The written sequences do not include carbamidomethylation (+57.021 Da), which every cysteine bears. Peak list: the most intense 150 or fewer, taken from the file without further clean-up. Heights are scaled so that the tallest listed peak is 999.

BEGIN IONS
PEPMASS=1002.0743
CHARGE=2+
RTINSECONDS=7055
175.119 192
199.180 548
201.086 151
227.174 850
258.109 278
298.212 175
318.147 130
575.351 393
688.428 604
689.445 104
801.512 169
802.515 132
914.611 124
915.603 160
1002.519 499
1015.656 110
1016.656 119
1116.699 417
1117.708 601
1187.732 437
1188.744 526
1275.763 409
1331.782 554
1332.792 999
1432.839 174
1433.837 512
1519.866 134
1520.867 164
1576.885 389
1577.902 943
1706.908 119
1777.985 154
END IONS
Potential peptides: {"LLAEGSTGSATTLIITSLVR": "99%"}
PTMs: none; Intensity explained: 59%; Stretches of unproven order: G8-S9, T16-V19
Fragment ions: y1 175.119; a2 199.180; internal-AE 201.086; b2 227.174; internal-AEG 258.109; b3 298.212; y5 575.351; y6 688.428; y7 801.512; y7 isotope 802.515; y8 914.611; y9 1015.656; y9 isotope 1016.656; y10 1116.699; y11 1187.732; y11 isotope 1188.744; y13 1331.782; y14 1432.839; y15 1519.866; y15 isotope 1520.867; y16 1576.885

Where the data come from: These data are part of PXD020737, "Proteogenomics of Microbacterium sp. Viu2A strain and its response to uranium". The sample derives from Microbacterium sp. Digest: trypsin. Spectra from Q Exactive HF.